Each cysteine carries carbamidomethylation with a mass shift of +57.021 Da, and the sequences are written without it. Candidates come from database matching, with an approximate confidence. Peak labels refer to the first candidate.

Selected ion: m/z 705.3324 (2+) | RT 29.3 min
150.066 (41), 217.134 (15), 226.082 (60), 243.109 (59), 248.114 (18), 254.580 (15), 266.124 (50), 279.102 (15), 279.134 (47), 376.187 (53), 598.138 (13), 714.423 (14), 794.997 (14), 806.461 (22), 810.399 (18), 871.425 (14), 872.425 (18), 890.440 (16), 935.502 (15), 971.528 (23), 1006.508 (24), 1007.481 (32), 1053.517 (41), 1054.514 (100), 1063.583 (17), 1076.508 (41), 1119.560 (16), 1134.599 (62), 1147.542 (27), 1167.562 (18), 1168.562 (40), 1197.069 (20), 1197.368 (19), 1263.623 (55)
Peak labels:
226.082  b2-NH3
243.109  b2
279.134  y2
376.187  y3
871.425  b7
1053.517  y8
1167.562  y9
Putative peptide: NQNPFNRYPPY (very strong)
Modified residues: none
Precursor mass error: -1.5 ppm
Matched intensity: 28%
Precursor neutral mass: 1408.650 Da
Order not fixed by the main ion series: N1-Q2, P4-R7, P10-Y11

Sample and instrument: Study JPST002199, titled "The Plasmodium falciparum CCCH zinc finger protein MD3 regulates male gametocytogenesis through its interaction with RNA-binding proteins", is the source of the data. Sample details: organism: Plasmodium falciparum. Proteolytic enzyme: trypsin. Fragmentation was carried out by HCD.